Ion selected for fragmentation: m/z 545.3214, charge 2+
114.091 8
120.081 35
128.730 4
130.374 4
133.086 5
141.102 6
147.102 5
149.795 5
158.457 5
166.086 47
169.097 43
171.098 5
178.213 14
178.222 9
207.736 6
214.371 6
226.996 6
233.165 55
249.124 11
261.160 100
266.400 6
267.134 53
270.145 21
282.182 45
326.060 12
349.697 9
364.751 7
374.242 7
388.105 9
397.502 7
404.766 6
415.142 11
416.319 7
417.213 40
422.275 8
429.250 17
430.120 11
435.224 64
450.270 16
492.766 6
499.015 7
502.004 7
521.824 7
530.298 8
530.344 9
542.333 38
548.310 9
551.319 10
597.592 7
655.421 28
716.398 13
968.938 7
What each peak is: 166.09: y(1) +F | 267.13: y(2) +T | 435.22: y(4) +PA | 548.31: y(5) +L | 716.40: y(7) +PA | 261.16: b(2) +IF | 374.24: b(3) +I | 542.33: b(5) +PA | 655.42: b(6) +L | 249.12: y(2)-18 | 417.21: y(4)-18 | 530.30: y(5)-18 | 233.17: a(2) | 141.10: int(PA-28) | 169.10: int(PA) | 270.15: int(PAT) | 282.18: int(IPA) | 429.25: int(FIPA) | 450.27: int(PALPA) | 551.32: int(PALPAT) | 120.08: imm F
Putative peptide: IFIPALPATF
Certainty: almost certain
Modifications: none | Elemental formula: C56H84N10O12 | Monoisotopic mass: 1088.6270 Da | Explained intensity: 74% | Bonds covered: 6 of 9 | Source protein: Multidrug and toxin extrusion protein 1 (SLC47A1, Q96FL8) | Species: Homo sapiens | Observed mass: 1088.628 Da | Stretches of unproven order: I1-F2, P4-A5, P7-A8

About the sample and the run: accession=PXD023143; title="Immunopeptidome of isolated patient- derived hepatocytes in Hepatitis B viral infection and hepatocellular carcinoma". Sample origin: Homo sapiens. Experimental condition: extract: HLA-I bound peptides (immunoprecipitation). These are peptides measured without any protease digest. Which instrument and fragmentation? Orbitrap Fusion Lumos and HCD.